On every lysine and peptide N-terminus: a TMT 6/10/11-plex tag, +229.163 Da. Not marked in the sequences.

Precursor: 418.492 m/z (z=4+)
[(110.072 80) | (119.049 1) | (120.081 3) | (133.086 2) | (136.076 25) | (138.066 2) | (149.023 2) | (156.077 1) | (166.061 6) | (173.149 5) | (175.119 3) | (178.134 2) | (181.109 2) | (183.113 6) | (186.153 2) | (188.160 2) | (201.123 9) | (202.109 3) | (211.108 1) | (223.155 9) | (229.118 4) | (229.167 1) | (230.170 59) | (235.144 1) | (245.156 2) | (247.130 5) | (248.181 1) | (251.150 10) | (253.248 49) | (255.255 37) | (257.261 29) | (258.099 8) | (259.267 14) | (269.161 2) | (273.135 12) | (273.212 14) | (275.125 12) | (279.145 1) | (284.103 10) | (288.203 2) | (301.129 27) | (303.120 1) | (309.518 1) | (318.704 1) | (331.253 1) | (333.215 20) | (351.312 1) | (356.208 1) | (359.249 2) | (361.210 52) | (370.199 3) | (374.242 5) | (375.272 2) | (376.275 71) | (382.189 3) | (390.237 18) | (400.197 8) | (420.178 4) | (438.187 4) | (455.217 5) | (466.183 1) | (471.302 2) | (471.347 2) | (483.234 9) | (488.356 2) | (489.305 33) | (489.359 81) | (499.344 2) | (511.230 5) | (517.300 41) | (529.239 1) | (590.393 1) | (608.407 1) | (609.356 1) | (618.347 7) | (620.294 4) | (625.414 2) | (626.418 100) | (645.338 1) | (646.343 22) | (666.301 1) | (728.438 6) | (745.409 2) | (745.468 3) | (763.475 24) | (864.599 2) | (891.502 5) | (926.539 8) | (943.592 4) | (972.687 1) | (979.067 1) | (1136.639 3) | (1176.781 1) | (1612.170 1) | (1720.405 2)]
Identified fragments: 376.275 = y1 +K, 489.359 = y2 +L, 626.418 = y3 +H, 763.475 = y4 +H, 926.539 = y5 +Y, 309.518 = y5^3, 361.210 = b1 +M, 517.300 = b3 +GV, 646.343 = b4 +E, 745.409 = b5 +V, 359.249 = y1-17, 471.347 = y2-18, 608.407 = y3-18, 745.468 = y4-18, 1136.639 = y7-18, 333.215 = a1, 390.237 = a2, 489.305 = a3, 618.347 = a4, 201.123 = internal VE-28, 211.108 = internal VE-18, 223.155 = internal HL-28, 229.118 = internal VE, 247.130 = internal HH-28, 251.150 = internal HL, 273.135 = internal YH-28, 275.125 = internal HH, 301.129 = internal YH, 400.197 = internal VYH, 438.187 = internal YHH, 529.239 = internal EVYH, 110.072 = Imm-H, 136.076 = Imm-Y, 230.170 = whole tag
Proposed peptide: MGVEVYHHLK
Conf.: 99%
PTMs: only the fixed ones
Theoretical neutral mass: 1669.9380 Da
Matched intensity: 72%
Backbone bonds with an ion: 8 of 9
Measured neutral mass: 1669.939 Da

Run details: The biological source of the sample is Lathyrus oleraceus subsp. oleraceus. Sample conditions: material: seed protein isolate. The peptides come from proteins digested with trypsin. MS instrument: Q Exactive.